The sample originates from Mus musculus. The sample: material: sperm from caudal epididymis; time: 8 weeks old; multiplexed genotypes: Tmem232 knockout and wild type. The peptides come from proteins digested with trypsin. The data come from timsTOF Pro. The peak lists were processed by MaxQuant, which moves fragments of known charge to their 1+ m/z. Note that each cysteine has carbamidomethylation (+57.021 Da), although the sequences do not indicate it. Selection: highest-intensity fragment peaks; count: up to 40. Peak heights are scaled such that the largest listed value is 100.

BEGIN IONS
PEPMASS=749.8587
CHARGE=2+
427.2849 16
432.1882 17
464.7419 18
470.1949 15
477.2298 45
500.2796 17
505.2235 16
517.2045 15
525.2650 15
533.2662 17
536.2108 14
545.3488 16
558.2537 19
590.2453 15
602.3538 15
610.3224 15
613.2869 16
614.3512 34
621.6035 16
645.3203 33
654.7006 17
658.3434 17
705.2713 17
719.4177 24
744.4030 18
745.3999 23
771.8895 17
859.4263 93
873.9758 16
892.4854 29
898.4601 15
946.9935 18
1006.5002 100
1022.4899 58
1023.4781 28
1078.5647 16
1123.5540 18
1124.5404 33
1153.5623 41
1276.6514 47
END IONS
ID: DFLTYDVLDQNR
Conf.: likely
Could also be: none in contention
Neutral mass: 1497.703 Da
Fragment ions: b4 (477.2298), y5 (645.3203), y6 (744.4030), y7 (859.4263), y8 (1022.4899), y9 (1123.5540)